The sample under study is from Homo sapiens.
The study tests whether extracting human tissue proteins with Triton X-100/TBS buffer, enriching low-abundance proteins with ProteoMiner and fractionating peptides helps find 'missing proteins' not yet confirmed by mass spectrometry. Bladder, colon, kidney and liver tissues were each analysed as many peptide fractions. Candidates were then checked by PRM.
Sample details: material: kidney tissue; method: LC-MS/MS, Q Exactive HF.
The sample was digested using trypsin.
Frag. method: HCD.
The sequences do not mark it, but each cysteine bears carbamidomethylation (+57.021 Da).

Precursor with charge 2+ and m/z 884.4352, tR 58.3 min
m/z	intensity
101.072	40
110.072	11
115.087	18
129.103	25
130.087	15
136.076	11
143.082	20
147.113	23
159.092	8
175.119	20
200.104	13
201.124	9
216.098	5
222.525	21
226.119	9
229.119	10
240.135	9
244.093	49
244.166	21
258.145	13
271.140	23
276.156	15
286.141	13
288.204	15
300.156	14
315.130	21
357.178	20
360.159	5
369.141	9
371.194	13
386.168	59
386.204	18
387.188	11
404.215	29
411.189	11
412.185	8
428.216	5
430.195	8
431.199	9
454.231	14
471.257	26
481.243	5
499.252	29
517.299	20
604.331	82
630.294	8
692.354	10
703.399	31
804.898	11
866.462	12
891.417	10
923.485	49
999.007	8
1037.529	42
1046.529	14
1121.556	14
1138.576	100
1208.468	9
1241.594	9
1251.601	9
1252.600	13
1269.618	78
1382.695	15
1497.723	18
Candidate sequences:
  AAQDLMTNGYVSLQEK (confidence 0.99)
PTMs: none; Mass error: +2.8 ppm; Cleavages seen: 14 of 15; From protein: S-adenosyl-L-methionine-dependent tRNA 4-demethylwyosine synthase TYW1 (TYW1, Q9NV66); Protein positions: 57-72; Organism: Homo sapiens
Labelled peaks: y10 1138.576; y5 604.331; y11 1269.618; b4 386.168; y8 923.485; int(QD) 244.093; y9 1037.529; Q immonium 101.072; y6 703.399; b5 499.252; y3 404.215; a5 471.257; y1-H2O 129.103; b3 271.140; y1 147.113; int(AQD) 315.130; int(QDL) 357.178; y4 517.299; b2 143.082; y3-H2O 386.204; y13 1497.723; a2 115.087; y1-NH3 130.087; y12 1382.695; y2 276.156; y10-NH3 1121.556; y2-H2O 258.145; int(AQ) 200.104; y11-NH3 1252.600; int(LQE) 371.194; y7 866.462; y3-NH3 387.188; Y immonium 136.076; int(DL) 229.119; int(SL) 201.124; b4-NH3 369.141; y11-H2O 1251.601; b6 630.294; int(AQDL) 428.216; b5-H2O 481.243; int(TN) 216.098; int(DLM) 360.159